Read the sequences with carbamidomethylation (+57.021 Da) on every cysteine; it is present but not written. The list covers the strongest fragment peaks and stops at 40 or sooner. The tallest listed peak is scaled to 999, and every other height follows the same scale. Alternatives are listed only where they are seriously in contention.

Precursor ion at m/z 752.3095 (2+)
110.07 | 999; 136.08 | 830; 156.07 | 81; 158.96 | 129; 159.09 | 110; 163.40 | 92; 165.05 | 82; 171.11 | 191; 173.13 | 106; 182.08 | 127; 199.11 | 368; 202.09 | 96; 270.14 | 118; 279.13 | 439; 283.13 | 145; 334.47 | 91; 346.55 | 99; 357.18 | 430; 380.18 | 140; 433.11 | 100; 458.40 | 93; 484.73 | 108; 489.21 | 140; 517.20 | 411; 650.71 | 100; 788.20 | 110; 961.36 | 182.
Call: DTYHPMSEYPTY (90%)
Mods: none; Elemental formula: C68H90N14O23S; Calculated mass: 1502.6024 Da; Precursor error: +1.4 ppm; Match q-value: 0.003; Peptide ends: one end was not made by the enzyme
Assigned peaks: 110.07 immonium H; 136.08 immonium Y; 171.11 PT-CO internal; 182.08 y1; 199.11 PT internal; 283.13 y2; 380.18 y3; 489.21 a4; 517.20 b4; 961.36 b8

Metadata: Organism of origin: Homo sapiens. The sample: material: well-differentiated pediatric bronchial epithelial cell culture secretome; time: 96 hours post-infection. The proteins underwent trypsin digestion. Note that the data were acquired on Q Exactive with HCD fragmentation.